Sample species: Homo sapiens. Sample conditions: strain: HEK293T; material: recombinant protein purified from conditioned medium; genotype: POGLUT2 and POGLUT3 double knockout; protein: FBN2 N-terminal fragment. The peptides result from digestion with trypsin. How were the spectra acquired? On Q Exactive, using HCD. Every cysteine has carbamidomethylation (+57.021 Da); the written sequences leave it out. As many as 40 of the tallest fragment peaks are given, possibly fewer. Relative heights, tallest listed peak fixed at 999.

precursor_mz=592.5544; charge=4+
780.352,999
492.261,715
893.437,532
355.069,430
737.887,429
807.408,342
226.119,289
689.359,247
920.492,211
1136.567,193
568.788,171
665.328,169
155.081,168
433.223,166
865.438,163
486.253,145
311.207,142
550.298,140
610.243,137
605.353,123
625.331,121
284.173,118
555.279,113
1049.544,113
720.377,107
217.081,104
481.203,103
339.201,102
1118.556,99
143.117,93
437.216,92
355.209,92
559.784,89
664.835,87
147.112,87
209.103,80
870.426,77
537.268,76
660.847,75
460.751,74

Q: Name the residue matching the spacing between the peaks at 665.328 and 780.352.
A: They sit 115.024 apart, and that matches aspartate (D) (residue mass 115.027).

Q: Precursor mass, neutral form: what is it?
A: 2366.188 Da, where the mass equals 4 times (m/z − 1.00728).

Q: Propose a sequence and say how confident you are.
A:
- AVEHLDDLPGALSELSDLHAHK [99%]

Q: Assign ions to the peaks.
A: y1 +K (147.112) | y2 +H (284.173) | y3 +A (355.209) | y4 +H (492.261) | y5 +L (605.353) | y6 +D (720.377) | y7 +S (807.408) | y8 +L (920.492) | y8 2+ (460.751) | y9 +E (1049.544) | y10 +S (1136.567) | y10 2+ (568.788) | y11 2+ +L (625.331) | y12 2+ +A (660.847) | y13 2+ +G (689.359) | y14 2+ +P (737.887) | b4 (437.216) | b5 +L (550.298) | b6 +D (665.328) | b7 +D (780.352) | b8 +L (893.437) | b11 +PGA (1118.556) | b11 2+ (559.784) | a2 (143.117) | a8 (865.438) | int. PG (155.081) | int. HA (209.103) | int. SE (217.081) | int. PGA (226.119) | int. LPGA (339.201) | int. HLDD (481.203) | int. PGALSE (555.279)